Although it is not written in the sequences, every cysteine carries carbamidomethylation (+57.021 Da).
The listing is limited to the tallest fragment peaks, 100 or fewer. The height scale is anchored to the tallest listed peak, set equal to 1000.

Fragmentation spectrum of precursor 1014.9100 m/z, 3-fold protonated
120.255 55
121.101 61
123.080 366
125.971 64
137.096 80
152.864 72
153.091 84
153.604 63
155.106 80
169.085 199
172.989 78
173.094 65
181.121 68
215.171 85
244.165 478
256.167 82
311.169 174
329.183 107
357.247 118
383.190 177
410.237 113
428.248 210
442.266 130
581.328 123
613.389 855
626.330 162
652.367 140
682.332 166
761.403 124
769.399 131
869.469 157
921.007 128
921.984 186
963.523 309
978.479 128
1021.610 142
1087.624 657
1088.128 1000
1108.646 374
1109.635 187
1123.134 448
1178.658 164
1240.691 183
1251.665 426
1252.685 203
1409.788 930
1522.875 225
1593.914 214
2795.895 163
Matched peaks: 1021.610 y9, 1108.646 y10 +S, 1409.788 y13 +GLM, 1522.875 y14 +I, 1593.914 y15 +A, 1087.624 y21^2, 1123.134 y22^2 +A, 256.167 b3 +VGV, 428.248 b5 +TA, 869.469 b9, 1251.665 b13, 1178.658 y23-17^2, 410.237 b5-18, 652.367 b7-18, 329.183 internal-GVTA, 383.190 internal-PAVD, 581.328 internal-PAVDVV, 1088.128 y21^2 13C
Putative peptide: VGVTALQ[Deamidated]QAPAVDVVAIGLMSGQVIIHNIK, uncertain; alternatively VGVTALQQ[Deamidated]APAVDVVAIGLMSGQVIIHNIK, outside chance; alternatively VGVTALQQAPAVDVVAIGLMSGQVIIHNIK as its M+1 isotope, outside chance
From protein: WD repeat-containing protein 36 (WDR36, Q8NI36) | Taxon: Homo sapiens | Measured neutral mass: 3041.708 Da

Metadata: The specimen is from Homo sapiens. Experimental condition: run type: fraction series; strain: HEK293; material: cells; fraction: 15. Protease for the digest: trypsin. Fragmentation type: HCD.